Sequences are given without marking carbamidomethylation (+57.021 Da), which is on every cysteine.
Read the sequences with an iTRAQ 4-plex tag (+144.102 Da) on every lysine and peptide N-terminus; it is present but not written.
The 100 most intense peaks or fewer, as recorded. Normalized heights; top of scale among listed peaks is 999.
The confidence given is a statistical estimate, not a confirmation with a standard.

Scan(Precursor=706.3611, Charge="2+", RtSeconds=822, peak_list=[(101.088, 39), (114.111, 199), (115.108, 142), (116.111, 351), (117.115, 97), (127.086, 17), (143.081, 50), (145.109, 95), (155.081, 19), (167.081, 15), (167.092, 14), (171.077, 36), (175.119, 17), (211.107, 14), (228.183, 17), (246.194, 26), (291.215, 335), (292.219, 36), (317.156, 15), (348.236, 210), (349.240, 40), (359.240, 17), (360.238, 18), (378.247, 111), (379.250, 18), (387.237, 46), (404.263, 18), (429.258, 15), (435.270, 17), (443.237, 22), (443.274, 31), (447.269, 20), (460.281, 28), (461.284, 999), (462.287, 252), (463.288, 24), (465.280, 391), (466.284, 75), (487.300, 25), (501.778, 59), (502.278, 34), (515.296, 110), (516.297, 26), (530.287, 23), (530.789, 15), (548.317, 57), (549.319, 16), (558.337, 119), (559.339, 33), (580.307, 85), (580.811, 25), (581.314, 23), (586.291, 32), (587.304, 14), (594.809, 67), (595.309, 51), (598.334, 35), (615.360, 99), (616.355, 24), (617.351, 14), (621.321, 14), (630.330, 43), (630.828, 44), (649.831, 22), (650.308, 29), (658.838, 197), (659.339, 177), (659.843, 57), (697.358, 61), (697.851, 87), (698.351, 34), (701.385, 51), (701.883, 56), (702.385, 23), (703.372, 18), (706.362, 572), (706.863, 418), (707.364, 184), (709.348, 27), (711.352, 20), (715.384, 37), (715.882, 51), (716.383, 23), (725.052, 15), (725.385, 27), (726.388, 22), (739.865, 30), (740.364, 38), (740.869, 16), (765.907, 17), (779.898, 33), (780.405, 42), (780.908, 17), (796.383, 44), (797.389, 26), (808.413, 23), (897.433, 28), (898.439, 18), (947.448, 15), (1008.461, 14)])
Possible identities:
  LEQTSEDSSK (high)
Calculated mass: 1410.7082 Da
Mass error: -0.4 ppm
Backbone bonds with an ion: 8 of 9
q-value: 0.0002
Protein match: 5'-nucleotidase (NT5E, P21589)
Location: 41-50
Residues the ladder does not order: L1-E2
Matched peaks: 291.215: y1 | 378.247: y2 | 465.280: y3 | 580.307: y4 | 709.348: y5 | 796.383: y6 | 897.433: y7 | 387.237: b2 | 515.296: b3 | 703.372: b5 | 947.448: b7 | 360.238: y2-H2O | 447.269: y3-H2O | 1008.461: y8-NH3 | 598.334: b4-H2O | 359.240: a2 | 487.300: a3 | 697.358: precursor-H2O 2+ | 697.851: precursor-NH3 2+ | 706.362: precursor 2+ | 145.109: tag ion | 114.111: reporter | 115.108: reporter | 116.111: reporter | 117.115: reporter | 292.219: y1 isotope | 379.250: y2 isotope | 466.284: y3 isotope | 516.297: b3 isotope | 581.314: y4 isotope | 698.351: precursor-NH3 2+ isotope | 706.863: precursor 2+ isotope | 707.364: precursor 2+ 2nd isotope | 797.389: y6 isotope | 898.439: y7 isotope

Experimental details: Sample species: Homo sapiens. The sample: material: brain vessel tissue; groups in itraq mix: control and three intracranial aneurysm subgroups (pooled). The digesting enzyme was trypsin. Precursors were fragmented using HCD; instrument: LTQ Orbitrap.